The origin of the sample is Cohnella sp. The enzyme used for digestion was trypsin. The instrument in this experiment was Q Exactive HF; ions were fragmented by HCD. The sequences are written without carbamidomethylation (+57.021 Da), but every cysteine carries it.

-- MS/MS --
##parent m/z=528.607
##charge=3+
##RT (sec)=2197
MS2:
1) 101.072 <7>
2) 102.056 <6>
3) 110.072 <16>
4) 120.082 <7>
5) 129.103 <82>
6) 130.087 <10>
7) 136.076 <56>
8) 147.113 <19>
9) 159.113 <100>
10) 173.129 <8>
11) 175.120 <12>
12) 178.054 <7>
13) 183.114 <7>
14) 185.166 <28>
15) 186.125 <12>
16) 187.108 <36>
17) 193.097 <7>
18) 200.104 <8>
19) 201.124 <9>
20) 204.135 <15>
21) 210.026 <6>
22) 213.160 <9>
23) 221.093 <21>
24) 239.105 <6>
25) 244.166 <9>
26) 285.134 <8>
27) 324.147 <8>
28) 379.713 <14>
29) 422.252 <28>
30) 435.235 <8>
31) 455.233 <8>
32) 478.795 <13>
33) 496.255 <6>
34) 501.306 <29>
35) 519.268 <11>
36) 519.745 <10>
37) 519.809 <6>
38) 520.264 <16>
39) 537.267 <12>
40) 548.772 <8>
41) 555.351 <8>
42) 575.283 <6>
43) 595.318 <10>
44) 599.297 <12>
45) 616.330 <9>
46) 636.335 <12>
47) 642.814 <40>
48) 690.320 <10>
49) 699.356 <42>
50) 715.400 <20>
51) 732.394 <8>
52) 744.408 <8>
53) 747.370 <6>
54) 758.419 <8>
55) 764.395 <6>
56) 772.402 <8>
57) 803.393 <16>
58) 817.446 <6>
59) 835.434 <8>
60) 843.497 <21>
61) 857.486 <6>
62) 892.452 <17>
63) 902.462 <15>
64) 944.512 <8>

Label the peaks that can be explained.
147.11 is y1; 575.28 is y5; 803.39 is y7; 902.46 is y8; 520.26 is y9++; 548.77 is y10++; 599.30 is y11++; 642.81 is y12++; 699.36 is y13++; 187.11 is b2; 129.10 is y1-H2O; 130.09 is y1-NH3; 159.11 is a2; 101.07 is imm. Q; 102.06 is imm. E; 110.07 is imm. H

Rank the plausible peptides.
- SVISTGHVLDENGQK (98%)
Probable second peptide in the scan: VLKVDPSIGK, charge 2, m/z 528.33; its peaks: 204.14 is y2; 213.16 is b2; 501.31 is y5; 555.35 is b5; 616.33 is y6; 715.40 is y7; 843.50 is y8